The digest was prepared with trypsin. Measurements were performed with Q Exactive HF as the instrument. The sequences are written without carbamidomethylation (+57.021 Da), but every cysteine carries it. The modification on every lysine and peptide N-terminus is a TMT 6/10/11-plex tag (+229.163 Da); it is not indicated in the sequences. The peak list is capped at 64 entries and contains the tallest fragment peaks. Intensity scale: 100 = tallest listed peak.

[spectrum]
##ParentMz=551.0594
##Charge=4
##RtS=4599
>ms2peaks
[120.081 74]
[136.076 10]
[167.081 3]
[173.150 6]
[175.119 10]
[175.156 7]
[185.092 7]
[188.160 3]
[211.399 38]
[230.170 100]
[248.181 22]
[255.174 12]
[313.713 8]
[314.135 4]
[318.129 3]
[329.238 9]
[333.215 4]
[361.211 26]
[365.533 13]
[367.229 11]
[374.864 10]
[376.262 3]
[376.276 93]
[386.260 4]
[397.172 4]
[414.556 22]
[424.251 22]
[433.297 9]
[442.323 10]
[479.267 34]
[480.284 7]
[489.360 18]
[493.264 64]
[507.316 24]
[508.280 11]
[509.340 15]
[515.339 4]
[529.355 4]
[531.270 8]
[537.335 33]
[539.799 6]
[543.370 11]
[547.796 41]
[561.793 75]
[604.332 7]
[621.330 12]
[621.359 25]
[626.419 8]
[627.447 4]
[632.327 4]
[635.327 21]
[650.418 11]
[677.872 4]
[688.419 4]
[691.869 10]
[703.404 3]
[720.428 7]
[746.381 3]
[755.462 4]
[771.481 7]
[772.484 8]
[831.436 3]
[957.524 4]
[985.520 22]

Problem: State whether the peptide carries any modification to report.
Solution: No, there is none to report.

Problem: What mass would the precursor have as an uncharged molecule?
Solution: M = (m/z − 1.00728) × 4 = 2200.208 Da.

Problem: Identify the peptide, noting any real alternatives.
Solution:
1) FREWHHFLVVNMK (0.99)

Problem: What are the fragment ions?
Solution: {"y1": 376.28, "y2": 507.32, "y3": 621.36, "y4": 720.43, "b5": 985.52, "b5(2+)": 493.26, "b6(2+)": 561.79, "b6(3+)": 374.86, "b7(2+)": 635.33, "b8(2+)": 691.87, "y3-NH3": 604.33, "y4-NH3": 703.40, "b4-NH3": 831.44, "a5": 957.52, "Imm-F": 120.08, "intact tag": 230.17}
Apparently also in the isolation window: HGLLPSETIAVVEHIK, 4+, precursor 551.08. Ions: b2 424.25, y2 489.36, b3 537.34, y3 626.42, b4 650.42, y4 755.46